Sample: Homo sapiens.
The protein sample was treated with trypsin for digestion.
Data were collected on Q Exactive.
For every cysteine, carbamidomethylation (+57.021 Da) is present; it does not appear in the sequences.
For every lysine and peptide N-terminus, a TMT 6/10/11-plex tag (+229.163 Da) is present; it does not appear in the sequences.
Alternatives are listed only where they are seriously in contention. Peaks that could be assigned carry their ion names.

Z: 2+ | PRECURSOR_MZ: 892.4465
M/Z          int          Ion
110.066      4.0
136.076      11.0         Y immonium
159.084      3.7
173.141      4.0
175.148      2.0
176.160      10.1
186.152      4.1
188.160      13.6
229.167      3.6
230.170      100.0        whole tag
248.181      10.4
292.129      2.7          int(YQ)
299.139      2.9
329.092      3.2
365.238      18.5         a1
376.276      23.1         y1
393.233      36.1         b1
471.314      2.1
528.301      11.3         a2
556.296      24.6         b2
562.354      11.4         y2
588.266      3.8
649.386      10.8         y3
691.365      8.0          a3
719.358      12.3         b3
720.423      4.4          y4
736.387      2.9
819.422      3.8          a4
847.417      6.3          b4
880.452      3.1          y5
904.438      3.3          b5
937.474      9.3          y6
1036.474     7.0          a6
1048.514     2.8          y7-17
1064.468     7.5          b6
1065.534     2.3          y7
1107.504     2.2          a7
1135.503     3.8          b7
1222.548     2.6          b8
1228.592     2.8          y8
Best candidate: YYYQGCASWK
How sure: very high, 99%
Modified residues: only the fixed ones; Molecular formula: C78[13C]8H120N16[15N]2O21S; Calculated monoisotopic mass: 1782.8805 Da; Intensity explained: 82%; Bonds covered: 9 of 9; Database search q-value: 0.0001; Protein match: 5'-3' exoribonuclease 2 (XRN2, Q9H0D6); Organism: Homo sapiens; Observed mass: 1782.878 Da; Order not shown by the fragments: none